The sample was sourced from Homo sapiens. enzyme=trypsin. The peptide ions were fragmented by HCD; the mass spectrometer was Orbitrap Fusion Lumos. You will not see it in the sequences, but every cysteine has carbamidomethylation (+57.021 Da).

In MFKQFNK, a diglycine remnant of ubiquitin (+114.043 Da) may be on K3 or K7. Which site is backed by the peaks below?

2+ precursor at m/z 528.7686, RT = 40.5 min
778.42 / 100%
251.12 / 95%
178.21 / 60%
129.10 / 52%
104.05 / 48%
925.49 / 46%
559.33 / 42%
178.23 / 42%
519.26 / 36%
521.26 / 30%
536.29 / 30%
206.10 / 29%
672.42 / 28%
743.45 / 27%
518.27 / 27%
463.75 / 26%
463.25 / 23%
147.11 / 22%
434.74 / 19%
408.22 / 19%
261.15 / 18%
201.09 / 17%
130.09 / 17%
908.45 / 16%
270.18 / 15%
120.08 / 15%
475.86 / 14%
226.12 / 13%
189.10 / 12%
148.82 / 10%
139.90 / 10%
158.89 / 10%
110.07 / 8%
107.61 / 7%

ion(s): y1 at 147.11, b3 at 521.26 and y4 at 536.29 | fits: K3 | does not fit: K7. It sits on K3: MFK(+114.04)QFNK.

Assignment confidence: 0.99
Ions assigned:
104.05  imm(M)
120.08  imm(F)
129.10  y1-18
130.09  y1-17
147.11  y1
251.12  a2
261.15  y2
408.22  y3
463.25  y6^2
463.75  y6^2 M+1
518.27  y4-18
519.26  y4-17
521.26  b3
536.29  y4
778.42  y5
908.45  y6-17
925.49  y6